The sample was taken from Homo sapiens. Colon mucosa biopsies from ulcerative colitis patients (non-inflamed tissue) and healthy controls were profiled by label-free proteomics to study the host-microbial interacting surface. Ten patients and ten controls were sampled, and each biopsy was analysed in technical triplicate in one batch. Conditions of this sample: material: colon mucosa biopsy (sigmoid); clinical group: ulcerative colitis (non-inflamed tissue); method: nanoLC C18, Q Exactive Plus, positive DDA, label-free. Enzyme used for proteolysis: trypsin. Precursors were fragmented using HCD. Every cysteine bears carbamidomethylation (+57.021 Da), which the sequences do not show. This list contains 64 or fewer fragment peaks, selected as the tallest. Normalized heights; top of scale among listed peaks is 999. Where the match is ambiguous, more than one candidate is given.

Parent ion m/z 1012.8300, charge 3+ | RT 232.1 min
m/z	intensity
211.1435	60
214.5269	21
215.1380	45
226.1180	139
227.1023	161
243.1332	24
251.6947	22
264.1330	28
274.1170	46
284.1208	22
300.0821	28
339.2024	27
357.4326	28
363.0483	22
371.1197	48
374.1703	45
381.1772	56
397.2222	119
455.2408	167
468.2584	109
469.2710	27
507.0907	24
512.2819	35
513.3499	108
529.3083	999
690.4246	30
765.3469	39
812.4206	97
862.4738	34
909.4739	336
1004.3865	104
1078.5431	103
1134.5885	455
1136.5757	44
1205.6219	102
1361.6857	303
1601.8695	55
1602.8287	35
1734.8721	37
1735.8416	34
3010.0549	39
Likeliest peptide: QEDFCNNLVNSLPLWAPQPPADPGSLR at M+1
Est. probability: 0.60
Runners-up: other - 0.40
Fragment matches:
LP internal 211.1435
PQ internal 226.1180
PAD internal 284.1208
PPAD internal 381.1772
PLW internal 397.2222
y9++ 455.2408
PLWA internal 468.2584
y5-NH3+ 512.2819
y5+ 529.3083
y8+ 812.4206
y9+ 909.4739
b8-NH3+ 1004.3865
y11+ 1134.5885
y12+ 1205.6219